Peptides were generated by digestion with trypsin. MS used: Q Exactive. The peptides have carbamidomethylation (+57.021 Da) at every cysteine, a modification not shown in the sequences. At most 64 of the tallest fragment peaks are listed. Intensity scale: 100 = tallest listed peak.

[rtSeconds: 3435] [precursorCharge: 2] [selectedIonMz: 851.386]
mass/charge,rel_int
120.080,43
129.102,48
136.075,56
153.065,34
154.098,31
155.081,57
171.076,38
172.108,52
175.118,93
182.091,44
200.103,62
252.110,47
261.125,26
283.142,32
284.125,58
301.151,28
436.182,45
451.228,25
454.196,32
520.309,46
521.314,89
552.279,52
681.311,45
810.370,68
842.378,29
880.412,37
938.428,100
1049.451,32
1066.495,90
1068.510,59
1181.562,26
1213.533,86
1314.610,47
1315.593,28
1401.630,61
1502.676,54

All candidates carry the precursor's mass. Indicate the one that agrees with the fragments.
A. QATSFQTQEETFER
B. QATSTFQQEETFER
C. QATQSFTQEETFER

B, which is QATSTFQQEETFER. The matched b and y ions number 11 for A, 13 for B and 10 for C.

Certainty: high, 99%
Identified fragments: 938.428 = y7, 175.118 = y1, 1066.495 = y8, 1213.533 = y9, 810.370 = y6, 200.103 = b2, 1401.630 = y11, 284.125 = b3-17, 1502.676 = y12, 172.108 = a2, 552.279 = y4, 1314.610 = y10, 681.311 = y5, 182.091 = b2-18, 120.080 = imm F, 283.142 = b3-18, 1049.451 = y8-17, 842.378 = prec-18^2+, 301.151 = b3, 451.228 = y3